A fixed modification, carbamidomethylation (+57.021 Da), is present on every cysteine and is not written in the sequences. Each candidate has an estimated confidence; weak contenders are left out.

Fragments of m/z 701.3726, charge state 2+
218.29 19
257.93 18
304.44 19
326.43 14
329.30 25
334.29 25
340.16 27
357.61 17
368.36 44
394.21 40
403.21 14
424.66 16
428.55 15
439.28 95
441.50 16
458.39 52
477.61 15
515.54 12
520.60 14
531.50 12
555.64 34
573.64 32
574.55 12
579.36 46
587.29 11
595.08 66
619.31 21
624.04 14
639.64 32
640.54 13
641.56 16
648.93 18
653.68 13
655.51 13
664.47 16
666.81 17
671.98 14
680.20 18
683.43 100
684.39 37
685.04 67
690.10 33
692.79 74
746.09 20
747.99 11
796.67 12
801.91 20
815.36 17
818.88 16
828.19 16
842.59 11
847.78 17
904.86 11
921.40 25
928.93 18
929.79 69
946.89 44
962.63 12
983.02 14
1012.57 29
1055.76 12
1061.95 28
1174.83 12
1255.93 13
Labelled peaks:
- 424.66: y7 2+
- 428.55: a5
- 531.50: y9 2+
- 555.64: y5 or b6
- 692.79: parent-H2O 2+
- 847.78: y7 or b8
- 946.89: y8
- 1055.76: b10
- 1061.95: y9
- 1174.83: y10
- 1255.93: b12
Proposed peptides: {"AGVLDVYEAHLSK": 0.98}
PTMs: none
Formula: C63H100N16O20
Calculated mass: 1400.7300 Da
Precursor mass error: +0.5 ppm
Intensity explained: 17%
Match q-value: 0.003
From protein: Glutathione S-transferase F9 (GSTF9, O80852)
Location: 140-152
Protein's organism: Arabidopsis thaliana
Neutral mass: 1400.731 Da

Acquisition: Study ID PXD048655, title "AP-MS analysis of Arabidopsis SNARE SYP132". Sample from Arabidopsis thaliana. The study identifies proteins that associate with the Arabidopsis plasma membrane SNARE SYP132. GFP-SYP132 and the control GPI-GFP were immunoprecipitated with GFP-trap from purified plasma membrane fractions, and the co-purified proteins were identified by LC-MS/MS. The sample: material: plasma membrane fraction, GFP-trap co-immunoprecipitate. Proteins were digested with trypsin. The measurements used LTQ Orbitrap Elite as the mass spectrometer and CID for fragmentation. MS2 resolution: low (0.5 m/z tolerance).